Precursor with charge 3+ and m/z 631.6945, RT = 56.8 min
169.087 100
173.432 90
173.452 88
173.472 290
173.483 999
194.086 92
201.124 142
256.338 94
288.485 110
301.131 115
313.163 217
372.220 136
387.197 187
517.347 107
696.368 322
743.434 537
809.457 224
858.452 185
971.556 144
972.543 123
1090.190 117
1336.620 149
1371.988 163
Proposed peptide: DIKPQNLLLDPETGVLK
Probability correct: 90%
Modifications: none | Formula: C85H145N21O27 | Theoretical neutral mass: 1892.0619 Da | Error: -0.1 ppm | Matched intensity: 36% | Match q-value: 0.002 | Protein: Protein kinase domain-containing protein (MEDL_52492, A0A8S3U2D8) | Residues: 72-88 | Species: Mytilus edulis | Residues whose order the peaks leave open: D1-N6, P11-K17
Marked peaks: a_2 = 201.124, y_7 2+ = 372.220, b_6 = 696.368, y_7 = 743.434, b_7 = 809.457, y_8 = 858.452, y_9 = 971.556

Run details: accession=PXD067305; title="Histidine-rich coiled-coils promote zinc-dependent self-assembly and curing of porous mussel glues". Sample origin: Mytilus edulis. Protease used: trypsin. The instrument was Orbitrap Fusion.